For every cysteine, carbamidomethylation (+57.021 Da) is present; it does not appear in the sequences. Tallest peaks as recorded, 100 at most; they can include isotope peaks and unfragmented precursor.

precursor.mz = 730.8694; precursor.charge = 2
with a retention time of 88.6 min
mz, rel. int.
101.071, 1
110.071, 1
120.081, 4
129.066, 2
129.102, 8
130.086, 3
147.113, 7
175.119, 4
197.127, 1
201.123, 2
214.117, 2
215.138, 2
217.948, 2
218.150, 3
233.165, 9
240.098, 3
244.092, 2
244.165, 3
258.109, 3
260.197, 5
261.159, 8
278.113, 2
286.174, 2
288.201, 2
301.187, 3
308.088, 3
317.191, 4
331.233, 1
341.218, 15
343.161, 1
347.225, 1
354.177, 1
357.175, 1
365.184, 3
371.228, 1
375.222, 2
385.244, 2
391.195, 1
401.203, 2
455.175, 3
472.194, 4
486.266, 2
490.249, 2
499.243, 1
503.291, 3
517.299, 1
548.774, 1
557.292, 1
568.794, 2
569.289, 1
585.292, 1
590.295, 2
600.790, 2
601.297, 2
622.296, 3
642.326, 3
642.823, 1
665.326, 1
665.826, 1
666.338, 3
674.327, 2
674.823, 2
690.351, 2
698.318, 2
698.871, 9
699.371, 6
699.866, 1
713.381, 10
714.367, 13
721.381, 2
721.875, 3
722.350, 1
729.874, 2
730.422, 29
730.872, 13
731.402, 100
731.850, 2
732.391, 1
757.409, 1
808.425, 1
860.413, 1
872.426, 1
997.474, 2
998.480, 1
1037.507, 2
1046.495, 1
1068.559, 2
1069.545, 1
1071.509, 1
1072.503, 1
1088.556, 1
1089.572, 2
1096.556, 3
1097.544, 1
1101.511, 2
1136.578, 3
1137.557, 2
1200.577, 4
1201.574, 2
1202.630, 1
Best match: IFVNDDRHVM(+15.99)AK
Chance of being right: 0.99
Mods: oxidation on M10
Molecular formula: C63H101N19O19S
Theoretical neutral mass: 1459.7242 Da
Explained intensity: 30%
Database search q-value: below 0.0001
Precursor neutral mass: 1459.724 Da
Residues whose order the peaks leave open: N4-D5
Labelled peaks:
imm(H)	110.071
imm(F)	120.081
y1-H2O	129.102
y1-NH3	130.086
y1	147.113
y2-NH3	201.123
y2	218.150
a2	233.165
b2	261.159
y3-CH4SO	301.187
y3	365.184
b8-H2O^2	490.249
b8^2	499.243
b9^2	548.774
y10-CH4SO^2	568.794
y10^2	600.790
y10^2 iso1	601.297
b10^2	622.296
y11-CH4SO^2	642.326
y11-CH4SO^2 iso1	642.823
y11-H2O^2	665.326
y11-H2O^2 iso1	665.826
y11^2	674.327
y11^2 iso1	674.823
p-CH4SO^2	698.871
p-CH4SO^2 iso1	699.371
p-H2O^2	721.875
p-NH3^2	722.350
y6	757.409
b7	860.413
y7	872.426
b8	997.474
b8 iso1	998.480
y9-CH4SO	1037.507
a9	1068.559
b9	1096.556
y9	1101.511
y10-CH4SO	1136.578
y10	1200.577
y10 iso1	1201.574

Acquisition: Organism: Danio rerio. Proteomics of whole brain homogenates from zebrafish larvae carrying the gabra1 sa43718 nonsense allele compared with wildtype siblings. Pools of nine brains per genotype with two biological replicates were analysed to find proteins with abnormal expression after loss of gabra1 function. The sample: material: whole brain homogenate. The sample was digested using trypsin. Instrument: Q Exactive.